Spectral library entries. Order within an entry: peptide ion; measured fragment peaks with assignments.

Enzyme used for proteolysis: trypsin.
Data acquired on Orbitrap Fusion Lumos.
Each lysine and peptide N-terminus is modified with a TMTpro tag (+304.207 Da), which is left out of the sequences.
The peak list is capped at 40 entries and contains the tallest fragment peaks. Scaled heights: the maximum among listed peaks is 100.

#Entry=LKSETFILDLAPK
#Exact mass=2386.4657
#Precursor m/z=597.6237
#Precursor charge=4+
| Product m/z | INTENSITY | label |
| --- | --- | --- |
| 1501.869 | 6 |  |
| 1500.861 | 5 |  |
| 963.508 | 10 |  |
| 828.997 | 56 |  |
| 828.482 | 60 |  |
| 827.997 | 3 |  |
| 800.447 | 29 |  |
| 770.980 | 6 | b8++ |
| 715.466 | 80 | y4-NH3 |
| 714.440 | 44 | b7++ |
| 713.414 | 19 |  |
| 700.441 | 6 |  |
| 657.898 | 100 | b6++ |
| 648.895 | 6 | b6-H2O++ |
| 643.901 | 16 |  |
| 619.409 | 9 | y3 |
| 602.382 | 58 | y3-NH3 |
| 584.364 | 41 | b5++ |
| 575.358 | 24 | b5-H2O++ |
| 548.372 | 94 | y2 |
| 533.841 | 15 | b4++ |
| 469.319 | 5 | b3++ |
| 451.319 | 59 | y1 |
| 432.931 | 3 |  |
| 425.803 | 9 | b2++ |
| 414.780 | 3 |  |
| 392.246 | 16 |  |
| 389.912 | 4 |  |
| 388.287 | 6 |  |
| 358.237 | 10 | y4-NH3++ |
| 348.119 | 3 |  |
| 342.202 | 5 | internal ILD |
| 305.214 | 7 | intact tag |
| 301.695 | 3 | y3-NH3++ |
| 274.690 | 40 | y2++ |
| 230.169 | 5 |  |
| 229.118 | 5 | internal LD |
| 226.822 | 12 |  |
| 136.075 | 25 |  |
| 120.081 | 12 | immonium F |
Conf.: high

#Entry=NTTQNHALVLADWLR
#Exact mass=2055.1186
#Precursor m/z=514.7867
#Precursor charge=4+
| Product m/z | INTENSITY | label |
| --- | --- | --- |
| 863.455 | 16 | b5 |
| 802.497 | 10 |  |
| 774.429 | 14 |  |
| 773.433 | 13 | y6 |
| 751.433 | 8 |  |
| 749.411 | 9 | b4 |
| 745.409 | 9 |  |
| 733.417 | 11 |  |
| 693.418 | 10 |  |
| 660.343 | 48 | y5 |
| 642.355 | 29 | b9++ |
| 627.355 | 24 |  |
| 622.382 | 12 |  |
| 592.819 | 51 | b8++ |
| 589.309 | 36 | y4 |
| 567.345 | 49 |  |
| 536.278 | 93 | b7++ |
| 522.280 | 27 |  |
| 500.760 | 57 | b6++ |
| 487.358 | 9 |  |
| 486.762 | 52 |  |
| 474.281 | 57 | y3 |
| 456.293 | 10 |  |
| 451.320 | 15 |  |
| 432.230 | 9 |  |
| 431.260 | 30 |  |
| 404.283 | 41 |  |
| 378.266 | 10 |  |
| 323.224 | 26 |  |
| 305.216 | 10 | intact tag |
| 288.201 | 25 | y2 |
| 272.173 | 9 |  |
| 271.177 | 9 | y2-NH3 |
| 255.145 | 9 |  |
| 230.170 | 54 |  |
| 226.832 | 32 |  |
| 226.816 | 100 |  |
| 175.119 | 19 | y1 |
| 120.081 | 20 |  |
| 110.071 | 17 | immonium H |
Conf.: high